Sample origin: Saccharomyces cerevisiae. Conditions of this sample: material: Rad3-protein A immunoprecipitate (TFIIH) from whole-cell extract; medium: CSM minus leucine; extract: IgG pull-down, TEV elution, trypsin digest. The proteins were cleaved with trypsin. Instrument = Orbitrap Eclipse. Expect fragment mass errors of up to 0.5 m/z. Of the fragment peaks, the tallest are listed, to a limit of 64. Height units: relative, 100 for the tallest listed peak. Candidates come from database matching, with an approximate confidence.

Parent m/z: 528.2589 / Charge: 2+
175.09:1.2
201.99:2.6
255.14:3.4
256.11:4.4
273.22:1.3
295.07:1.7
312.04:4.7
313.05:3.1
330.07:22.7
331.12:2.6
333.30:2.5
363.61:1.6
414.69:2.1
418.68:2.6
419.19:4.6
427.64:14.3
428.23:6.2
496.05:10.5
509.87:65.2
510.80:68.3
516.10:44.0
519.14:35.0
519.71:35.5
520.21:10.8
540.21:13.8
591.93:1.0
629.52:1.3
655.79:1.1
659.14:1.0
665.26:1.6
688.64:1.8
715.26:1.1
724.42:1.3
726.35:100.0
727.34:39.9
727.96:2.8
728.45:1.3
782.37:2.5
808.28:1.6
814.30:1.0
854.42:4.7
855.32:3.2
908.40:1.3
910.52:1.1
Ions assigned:
y1 +R: 175.09
y3 +ED: 419.19
y4 +P: 516.10
y6 +PI: 726.35
y7 +Q: 854.42
y7 2+: 427.64
b2 +NS: 201.99
b3 +Q: 330.07
b5 +PI: 540.21
y7-H2O 2+: 418.68
b3-H2O: 312.04
prec-H2O 2+: 519.14
y6 isotope: 727.34
y7 isotope: 855.32
Proposed peptide: NSQPIPEDR - 99%
Mods: none | Elemental formula: C43H70N14O17 | Calculated mass: 1054.5043 Da | Precursor error: -1.0 ppm | From protein: Putative ATP-dependent RNA helicase ECM32 (ECM32, P32644) | Taxon: Saccharomyces cerevisiae | Observed mass: 1054.503 Da | Residues whose order the peaks leave open: N1-S2, P4-I5, E7-D8